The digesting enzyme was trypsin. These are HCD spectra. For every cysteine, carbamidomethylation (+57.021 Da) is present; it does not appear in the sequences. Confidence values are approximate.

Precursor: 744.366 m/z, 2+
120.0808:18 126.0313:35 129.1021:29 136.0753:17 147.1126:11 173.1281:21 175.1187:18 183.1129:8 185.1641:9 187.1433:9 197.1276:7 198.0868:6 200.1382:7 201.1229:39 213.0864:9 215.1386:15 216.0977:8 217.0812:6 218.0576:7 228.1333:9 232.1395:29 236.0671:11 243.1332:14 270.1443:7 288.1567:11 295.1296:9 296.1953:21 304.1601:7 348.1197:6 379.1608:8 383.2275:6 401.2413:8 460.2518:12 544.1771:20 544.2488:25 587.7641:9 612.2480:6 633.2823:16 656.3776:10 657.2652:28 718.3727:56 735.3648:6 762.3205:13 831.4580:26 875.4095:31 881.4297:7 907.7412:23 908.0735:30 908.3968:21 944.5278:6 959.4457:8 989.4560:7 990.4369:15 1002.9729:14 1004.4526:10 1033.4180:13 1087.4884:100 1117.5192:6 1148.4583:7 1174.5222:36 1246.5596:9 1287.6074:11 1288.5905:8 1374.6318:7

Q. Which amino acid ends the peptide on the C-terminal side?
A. Arginine [R].

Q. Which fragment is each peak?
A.
y(1): 175.1187
y(2): 304.1601
y(5): 633.2823
y(6): 762.3205
y(7): 875.4095
y(8): 990.4369
y(9): 1087.4884
y(9)++: 544.2488
y(10): 1174.5222
y(10)++: 587.7641
y(11): 1287.6074
y(12): 1374.6318
b(2): 201.1229
b(4): 401.2413
b(2)-H2O: 183.1129
b(3)-H2O: 296.1953
b(4)-H2O: 383.2275
a(2): 173.1281
parent-H2O++: 735.3648
int SLS-H2O: 270.1443
int SLS: 288.1567

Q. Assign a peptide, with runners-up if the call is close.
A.
- ISLSPDLEAEEER (99%)